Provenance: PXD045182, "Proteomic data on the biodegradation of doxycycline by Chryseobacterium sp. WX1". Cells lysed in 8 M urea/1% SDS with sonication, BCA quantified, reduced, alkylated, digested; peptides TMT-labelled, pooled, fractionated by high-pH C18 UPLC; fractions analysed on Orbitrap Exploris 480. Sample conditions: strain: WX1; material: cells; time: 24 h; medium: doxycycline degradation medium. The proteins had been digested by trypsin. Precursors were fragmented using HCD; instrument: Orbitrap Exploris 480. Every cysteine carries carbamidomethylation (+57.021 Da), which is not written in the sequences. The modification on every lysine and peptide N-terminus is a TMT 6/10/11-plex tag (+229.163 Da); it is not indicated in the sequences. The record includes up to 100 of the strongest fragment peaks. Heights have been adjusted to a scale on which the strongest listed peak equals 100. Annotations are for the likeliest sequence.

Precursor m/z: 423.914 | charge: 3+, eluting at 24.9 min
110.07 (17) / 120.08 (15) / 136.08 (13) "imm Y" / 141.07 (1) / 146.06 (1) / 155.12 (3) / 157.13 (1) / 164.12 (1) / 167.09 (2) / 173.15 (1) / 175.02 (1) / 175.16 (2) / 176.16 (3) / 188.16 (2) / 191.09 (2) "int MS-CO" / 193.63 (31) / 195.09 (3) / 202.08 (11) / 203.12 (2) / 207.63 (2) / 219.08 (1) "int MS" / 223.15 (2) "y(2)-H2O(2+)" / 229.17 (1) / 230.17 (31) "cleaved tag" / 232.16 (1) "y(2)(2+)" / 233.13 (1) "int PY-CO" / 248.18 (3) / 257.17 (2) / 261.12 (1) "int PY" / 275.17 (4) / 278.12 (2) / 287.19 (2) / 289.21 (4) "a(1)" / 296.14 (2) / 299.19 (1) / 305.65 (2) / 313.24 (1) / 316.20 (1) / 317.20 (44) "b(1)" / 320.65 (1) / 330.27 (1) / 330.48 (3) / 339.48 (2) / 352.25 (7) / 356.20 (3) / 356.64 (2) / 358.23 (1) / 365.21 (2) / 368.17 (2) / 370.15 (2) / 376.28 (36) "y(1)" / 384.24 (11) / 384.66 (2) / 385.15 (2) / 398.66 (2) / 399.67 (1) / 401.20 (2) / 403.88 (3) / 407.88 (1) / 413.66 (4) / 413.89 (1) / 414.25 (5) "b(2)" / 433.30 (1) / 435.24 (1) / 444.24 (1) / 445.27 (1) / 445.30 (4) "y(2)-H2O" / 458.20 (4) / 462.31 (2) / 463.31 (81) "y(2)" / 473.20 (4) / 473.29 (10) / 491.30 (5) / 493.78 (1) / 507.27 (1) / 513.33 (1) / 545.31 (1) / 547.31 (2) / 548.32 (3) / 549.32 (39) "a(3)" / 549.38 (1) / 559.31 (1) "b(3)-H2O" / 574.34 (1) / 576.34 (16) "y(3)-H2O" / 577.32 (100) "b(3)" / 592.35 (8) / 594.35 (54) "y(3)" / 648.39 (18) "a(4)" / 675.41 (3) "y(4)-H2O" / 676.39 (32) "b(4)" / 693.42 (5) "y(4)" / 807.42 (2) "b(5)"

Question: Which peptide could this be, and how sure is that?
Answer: SPYVMSK 99%

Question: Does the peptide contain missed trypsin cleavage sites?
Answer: Zero.